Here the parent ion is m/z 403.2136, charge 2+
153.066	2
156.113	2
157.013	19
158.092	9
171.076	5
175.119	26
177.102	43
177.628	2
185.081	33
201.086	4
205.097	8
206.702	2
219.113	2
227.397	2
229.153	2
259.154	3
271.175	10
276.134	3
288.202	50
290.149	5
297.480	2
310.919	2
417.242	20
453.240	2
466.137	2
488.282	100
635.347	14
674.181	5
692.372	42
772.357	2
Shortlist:
- [Acetyl]-AGFAELR - 0.99
Elemental formula: C36H56N10O11
Error: -0.4 ppm
Share of listed intensity explained: 81%
Cleavages seen: 6 of 6
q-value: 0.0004
Measured neutral mass: 804.413 Da
Peak labels:
153.066	2 <b2-H2O>
156.113	2 <?>
157.013	19 <?>
158.092	9 <y1-NH3>
171.076	5 <b2>
175.119	26 <y1>
177.102	43 <internal GF-CO>
177.628	2 <?>
185.081	33 <?>
201.086	4 <internal AE>
205.097	8 <internal GF>
206.702	2 <?>
219.113	2 <internal FA>
227.397	2 <?>
229.153	2 <?>
259.154	3 <?>
271.175	10 <y2-NH3>
276.134	3 <internal GFA>
288.202	50 <y2>
290.149	5 <a3>
297.480	2 <?>
310.919	2 <?>
417.242	20 <y3>
453.240	2 <?>
466.137	2 <?>
488.282	100 <y4>
635.347	14 <y5>
674.181	5 <?>
692.372	42 <y6>
772.357	2 <?>

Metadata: The sample is from Rattus norvegicus. The study asks how the activated GLP-1 receptor in pancreatic beta cells links to mitochondrial remodelling. Anti-FLAG co-immunoprecipitates from rat INS-1 832/3 cells stably expressing SNAP/FLAG-tagged human GLP-1R were analysed by label-free LC-MS/MS to define receptor interactors under vehicle versus brief agonist stimulation. Digestion enzyme: trypsin. Recorded with HCD fragmentation (instrument: Q Exactive).